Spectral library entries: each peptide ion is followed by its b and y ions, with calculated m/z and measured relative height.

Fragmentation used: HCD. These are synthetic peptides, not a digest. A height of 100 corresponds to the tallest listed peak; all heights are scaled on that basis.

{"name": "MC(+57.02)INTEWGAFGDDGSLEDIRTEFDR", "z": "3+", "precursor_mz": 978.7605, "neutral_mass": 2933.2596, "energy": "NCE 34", "mz": [175.119, 219.111, 292.078, 405.162, 437.214, 468.749, 519.205, 526.262, 590.783, 620.253, 667.305, 719.352, 776.866, 834.379, 862.890, 936.490, 971.943, 1000.453, 1093.493, 1158.014, 1208.538, 1265.559, 1322.102, 1323.068, 1437.697], "intensity": [91, 4, 90, 8, 16, 57, 4, 8, 4, 4, 11, 100, 54, 8, 19, 32, 11, 51, 54, 12, 11, 17, 9, 10, 7], "ann": ["y1+", "y3++", "b2+", "b3+", "y3+", "y7++", "b4+", "y8++", "y9++", "b5+", "y5+", "y12++", "y13++", "y14++", "y15++", "y7+", "y17++", "y18++", "y19++", "y20++", "y21++", "y22++", "y23++", "b23++", "y12+"]}

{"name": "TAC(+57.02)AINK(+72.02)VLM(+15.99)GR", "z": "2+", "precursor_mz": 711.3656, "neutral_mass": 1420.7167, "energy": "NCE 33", "mz": [173.092, 175.119, 232.140, 379.176, 492.260, 591.328, 791.444, 905.487, 1018.571, 1089.609], "intensity": [25, 21, 27, 23, 45, 41, 27, 100, 46, 36], "ann": ["b2+", "y1+", "y2+", "y3+", "y4+", "y5+", "y6+", "y7+", "y8+", "y9+"]}

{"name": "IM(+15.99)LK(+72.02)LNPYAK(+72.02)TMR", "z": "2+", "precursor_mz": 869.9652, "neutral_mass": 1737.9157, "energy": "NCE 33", "mz": [175.119, 261.127, 306.159, 374.211, 407.207, 574.327, 607.323, 678.360, 841.424, 938.476, 1052.519, 1165.603, 1365.719, 1478.804], "intensity": [24, 63, 4, 27, 12, 18, 9, 8, 3, 100, 88, 76, 28, 39], "ann": ["y1+", "b2+", "y2+", "b3+", "y3+", "b4+", "y4+", "y5+", "y6+", "y7+", "y8+", "y9+", "y10+", "y11+"]}

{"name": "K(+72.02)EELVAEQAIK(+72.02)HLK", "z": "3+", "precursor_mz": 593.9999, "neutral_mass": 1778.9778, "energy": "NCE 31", "mz": [147.113, 260.197, 330.166, 336.184, 355.732, 391.250, 397.256, 436.224, 455.279, 459.209, 519.801, 535.772, 555.319, 572.293, 597.372, 604.854, 661.396, 671.361, 692.372, 710.456, 725.917, 742.398, 760.901, 781.493, 790.438, 871.441, 909.552, 999.499, 1038.594, 1109.631, 1208.700], "intensity": [100, 28, 64, 24, 5, 14, 59, 14, 18, 73, 7, 6, 40, 43, 64, 22, 20, 59, 3, 39, 34, 45, 7, 90, 14, 13, 33, 1, 17, 30, 3], "ann": ["y1+", "y2+", "b2+", "b5++", "y5++", "y6++", "y3+", "b7++", "y7++", "b3+", "y8++", "b9++", "y9++", "b4+", "y4+", "y10++", "y11++", "b5+", "b11++", "y5+", "y12++", "b6+", "b12++", "y6+", "y13++", "b7+", "y7+", "b8+", "y8+", "y9+", "y10+"]}

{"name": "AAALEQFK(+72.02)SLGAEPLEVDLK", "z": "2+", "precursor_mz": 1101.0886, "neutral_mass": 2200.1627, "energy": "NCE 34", "mz": [143.081, 147.113, 214.119, 260.197, 327.203, 375.224, 456.245, 474.292, 584.304, 603.335, 716.419, 731.372, 809.440, 813.472, 864.446, 931.488, 942.514, 1013.551, 1018.520, 1070.573, 1131.604, 1183.657, 1188.626, 1270.689, 1388.706, 1470.805, 1617.873, 1745.932, 1874.975], "intensity": [13, 10, 48, 24, 14, 26, 12, 27, 10, 18, 4, 12, 3, 100, 2, 6, 15, 13, 2, 62, 1, 22, 1, 47, 1, 21, 12, 2, 3], "ann": ["b2+", "y1+", "b3+", "y2+", "b4+", "y3+", "b5+", "y4+", "b6+", "y5+", "y6+", "b7+", "y14++", "y7+", "b16++", "b8+", "y8+", "y9+", "b9+", "y10+", "b10+", "y11+", "b11+", "y12+", "b13+", "y13+", "y14+", "y15+", "y16+"]}

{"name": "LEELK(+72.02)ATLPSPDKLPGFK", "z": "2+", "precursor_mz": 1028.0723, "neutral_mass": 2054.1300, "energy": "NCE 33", "mz": [147.113, 243.134, 294.181, 372.177, 448.255, 561.340, 685.377, 689.434, 881.485, 901.514, 1085.599, 1198.683, 1299.731, 1370.768, 1570.884, 1607.889], "intensity": [16, 34, 8, 44, 71, 10, 11, 15, 13, 21, 100, 16, 29, 43, 13, 15], "ann": ["y1+", "b2+", "y2+", "b3+", "y4+", "y5+", "b5+", "y6+", "b16++", "y8+", "y10+", "y11+", "y12+", "y13+", "y14+", "b14+"]}

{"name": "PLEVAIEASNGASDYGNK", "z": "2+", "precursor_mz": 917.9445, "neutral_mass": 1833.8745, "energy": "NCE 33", "mz": [147.113, 211.144, 261.156, 318.177, 340.187, 439.255, 481.241, 510.292, 596.267, 623.376, 683.299, 754.337, 811.358, 925.401, 1012.433, 1083.470, 1212.513, 1325.597, 1396.634, 1495.702, 1624.745], "intensity": [18, 58, 6, 16, 100, 37, 36, 40, 13, 8, 26, 6, 14, 14, 24, 37, 40, 32, 32, 11, 7], "ann": ["y1+", "b2+", "y2+", "y3+", "b3+", "b4+", "y4+", "b5+", "y5+", "b6+", "y6+", "y7+", "y8+", "y9+", "y10+", "y11+", "y12+", "y13+", "y14+", "y15+", "y16+"]}

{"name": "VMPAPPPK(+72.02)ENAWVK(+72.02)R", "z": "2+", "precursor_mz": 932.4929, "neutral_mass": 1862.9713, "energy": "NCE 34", "mz": [175.119, 231.116, 328.169, 375.235, 399.206, 474.303, 496.259, 636.341, 660.383, 684.867, 731.420, 733.394, 768.912, 845.463, 974.505, 1174.621, 1271.674, 1368.727, 1465.780, 1536.817, 1633.870], "intensity": [5, 10, 6, 2, 2, 2, 1, 24, 3, 78, 2, 100, 1, 5, 6, 4, 26, 26, 42, 4, 9], "ann": ["y1+", "b2+", "b3+", "y2+", "b4+", "y3+", "b5+", "y9++", "y4+", "y10++", "y5+", "y11++", "y12++", "y6+", "y7+", "y8+", "y9+", "y10+", "y11+", "y12+", "y13+"]}

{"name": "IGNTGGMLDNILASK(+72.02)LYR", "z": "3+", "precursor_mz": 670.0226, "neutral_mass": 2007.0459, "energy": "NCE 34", "mz": [171.113, 175.119, 285.156, 326.195, 338.182, 369.711, 386.203, 405.229, 443.225, 451.266, 461.771, 500.246, 631.287, 651.382, 738.414, 744.371, 809.452, 859.398, 922.536, 973.441, 1035.620, 1086.525, 1149.663, 1264.690, 1270.646], "intensity": [2, 14, 3, 2, 19, 3, 3, 2, 1, 17, 2, 1, 5, 12, 48, 3, 100, 9, 73, 25, 3, 14, 4, 2, 1], "ann": ["b2+", "y1+", "b3+", "y4++", "y2+", "y5++", "b4+", "y6++", "b5+", "y3+", "y7++", "b6+", "b7+", "y4+", "y5+", "b8+", "y6+", "b9+", "y7+", "b10+", "y8+", "b11+", "y9+", "y10+", "b13+"]}

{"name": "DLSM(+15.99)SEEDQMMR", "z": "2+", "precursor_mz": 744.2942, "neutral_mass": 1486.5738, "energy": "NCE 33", "mz": [175.119, 229.118, 306.159, 316.150, 437.200, 565.258, 680.285, 809.328, 938.371, 1025.403, 1172.438, 1259.470], "intensity": [31, 20, 10, 12, 12, 27, 25, 37, 28, 100, 9, 15], "ann": ["y1+", "b2+", "y2+", "b3+", "y3+", "y4+", "y5+", "y6+", "y7+", "y8+", "y9+", "y10+"]}